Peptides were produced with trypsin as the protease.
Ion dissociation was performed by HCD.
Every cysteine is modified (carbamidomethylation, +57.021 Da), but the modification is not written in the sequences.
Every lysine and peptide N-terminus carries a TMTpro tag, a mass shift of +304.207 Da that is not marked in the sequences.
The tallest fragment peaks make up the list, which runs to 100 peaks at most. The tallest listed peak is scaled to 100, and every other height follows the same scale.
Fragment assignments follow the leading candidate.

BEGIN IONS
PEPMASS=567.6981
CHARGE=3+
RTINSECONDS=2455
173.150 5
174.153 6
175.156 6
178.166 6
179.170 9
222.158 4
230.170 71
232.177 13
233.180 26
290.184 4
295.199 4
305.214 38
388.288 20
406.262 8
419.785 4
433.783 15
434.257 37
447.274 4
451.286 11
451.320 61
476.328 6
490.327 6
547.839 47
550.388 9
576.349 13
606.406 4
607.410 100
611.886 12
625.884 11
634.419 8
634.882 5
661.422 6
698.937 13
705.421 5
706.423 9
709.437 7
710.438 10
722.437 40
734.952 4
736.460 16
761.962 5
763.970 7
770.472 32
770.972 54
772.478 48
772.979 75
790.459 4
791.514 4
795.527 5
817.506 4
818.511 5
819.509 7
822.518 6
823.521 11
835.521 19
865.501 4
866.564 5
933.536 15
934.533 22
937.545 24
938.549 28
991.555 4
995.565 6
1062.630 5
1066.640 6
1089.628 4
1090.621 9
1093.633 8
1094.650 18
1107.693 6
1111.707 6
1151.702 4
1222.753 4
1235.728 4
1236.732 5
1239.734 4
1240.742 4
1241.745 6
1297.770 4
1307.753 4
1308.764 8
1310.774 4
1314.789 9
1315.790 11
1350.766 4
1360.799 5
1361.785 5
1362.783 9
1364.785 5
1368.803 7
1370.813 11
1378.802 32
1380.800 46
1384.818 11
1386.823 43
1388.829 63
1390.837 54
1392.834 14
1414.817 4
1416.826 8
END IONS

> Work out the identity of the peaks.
[(451.320, "y1 +K"), (550.388, "y2 +V"), (607.410, "y3 +G"), (722.437, "y4 +D"), (835.521, "y5 +I"), (634.419, "y6++ +K"), (434.257, "b1 +E"), (866.564, "b2 +K"), (433.783, "b2++"), (490.327, "b3++ +I"), (547.839, "b4++ +D"), (1151.702, "b5 +G"), (576.349, "b5++"), (625.884, "b6++ +V"), (817.506, "y5-H2O"), (406.262, "a1"), (661.422, "int KID"), (305.214, "tag ion")]

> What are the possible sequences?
{"EKIDGVK": "99%"}

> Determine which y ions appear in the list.
y1, y2, y3, y4, y5 and y6.

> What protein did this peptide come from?
Hemagglutinin (HA, A0A3G2CCQ6, Influenza A), residues 518 to 524.

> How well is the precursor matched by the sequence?
The theoretical m/z is 567.6957, which gives an error of +4.1 ppm.